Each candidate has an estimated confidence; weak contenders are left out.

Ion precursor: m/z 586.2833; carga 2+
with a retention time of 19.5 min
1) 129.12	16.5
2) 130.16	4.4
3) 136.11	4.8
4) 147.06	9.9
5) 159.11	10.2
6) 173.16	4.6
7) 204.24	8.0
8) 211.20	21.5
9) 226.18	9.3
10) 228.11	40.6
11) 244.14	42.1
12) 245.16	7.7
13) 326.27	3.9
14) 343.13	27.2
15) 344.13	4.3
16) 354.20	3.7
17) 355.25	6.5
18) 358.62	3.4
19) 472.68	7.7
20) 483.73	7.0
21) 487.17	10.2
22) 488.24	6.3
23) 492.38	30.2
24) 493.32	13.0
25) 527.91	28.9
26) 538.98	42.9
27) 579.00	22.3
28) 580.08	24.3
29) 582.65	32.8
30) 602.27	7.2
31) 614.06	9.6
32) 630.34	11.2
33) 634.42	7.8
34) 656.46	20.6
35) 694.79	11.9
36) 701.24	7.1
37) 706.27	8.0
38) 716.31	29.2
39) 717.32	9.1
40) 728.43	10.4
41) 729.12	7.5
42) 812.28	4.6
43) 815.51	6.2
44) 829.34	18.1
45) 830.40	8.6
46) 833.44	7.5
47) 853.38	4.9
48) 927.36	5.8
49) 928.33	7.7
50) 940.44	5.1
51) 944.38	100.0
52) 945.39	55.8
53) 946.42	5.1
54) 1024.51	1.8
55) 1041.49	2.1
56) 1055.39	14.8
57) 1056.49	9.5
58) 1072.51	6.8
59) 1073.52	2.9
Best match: VQDINDNEPK (0.99)
Mods: none
Elemental formula: C48H78N14O20
Monoisotopic mass: 1170.5517 Da
Precursor mass error: +0.3 ppm
Explained intensity: 59%
Bonds covered: 8 of 9
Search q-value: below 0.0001
Taxon: Mus musculus
Fragment ions:
1) 129.12	16.5 [y1-H2O]
2) 130.16	4.4 [unassigned]
3) 136.11	4.8 [unassigned]
4) 147.06	9.9 [y1]
5) 159.11	10.2 [unassigned]
6) 173.16	4.6 [unassigned]
7) 204.24	8.0 [unassigned]
8) 211.20	21.5 [b2-NH3]
9) 226.18	9.3 [y2-H2O]
10) 228.11	40.6 [b2]
11) 244.14	42.1 [y2]
12) 245.16	7.7 [unassigned]
13) 326.27	3.9 [unassigned]
14) 343.13	27.2 [b3]
15) 344.13	4.3 [unassigned]
16) 354.20	3.7 [unassigned]
17) 355.25	6.5 [y3-H2O]
18) 358.62	3.4 [y6²⁺]
19) 472.68	7.7 [y8²⁺]
20) 483.73	7.0 [unassigned]
21) 487.17	10.2 [y4]
22) 488.24	6.3 [unassigned]
23) 492.38	30.2 [unassigned]
24) 493.32	13.0 [unassigned]
25) 527.91	28.9 [y9-H2O²⁺]
26) 538.98	42.9 [unassigned]
27) 579.00	22.3 [unassigned]
28) 580.08	24.3 [unassigned]
29) 582.65	32.8 [unassigned]
30) 602.27	7.2 [y5]
31) 614.06	9.6 [unassigned]
32) 630.34	11.2 [unassigned]
33) 634.42	7.8 [unassigned]
34) 656.46	20.6 [unassigned]
35) 694.79	11.9 [unassigned]
36) 701.24	7.1 [unassigned]
37) 706.27	8.0 [unassigned]
38) 716.31	29.2 [y6]
39) 717.32	9.1 [y6+i]
40) 728.43	10.4 [unassigned]
41) 729.12	7.5 [unassigned]
42) 812.28	4.6 [y7-NH3]
43) 815.51	6.2 [unassigned]
44) 829.34	18.1 [y7]
45) 830.40	8.6 [y7+i]
46) 833.44	7.5 [unassigned]
47) 853.38	4.9 [unassigned]
48) 927.36	5.8 [y8-NH3]
49) 928.33	7.7 [b8]
50) 940.44	5.1 [unassigned]
51) 944.38	100.0 [y8]
52) 945.39	55.8 [y8+i]
53) 946.42	5.1 [unassigned]
54) 1024.51	1.8 [unassigned]
55) 1041.49	2.1 [unassigned]
56) 1055.39	14.8 [y9-NH3]
57) 1056.49	9.5 [y9-NH3+i]
58) 1072.51	6.8 [y9]
59) 1073.52	2.9 [y9+i]

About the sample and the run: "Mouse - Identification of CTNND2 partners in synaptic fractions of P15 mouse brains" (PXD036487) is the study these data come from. The specimen is from Mus musculus. Recorded for this sample: strain: Swiss; material: brain synaptic membrane fraction; time: postnatal day 15. The proteins had been digested by trypsin. Fragmentation was carried out by HCD, with Orbitrap Fusion as the instrument. Fragments were measured at unit resolution, so match them within 0.5 m/z.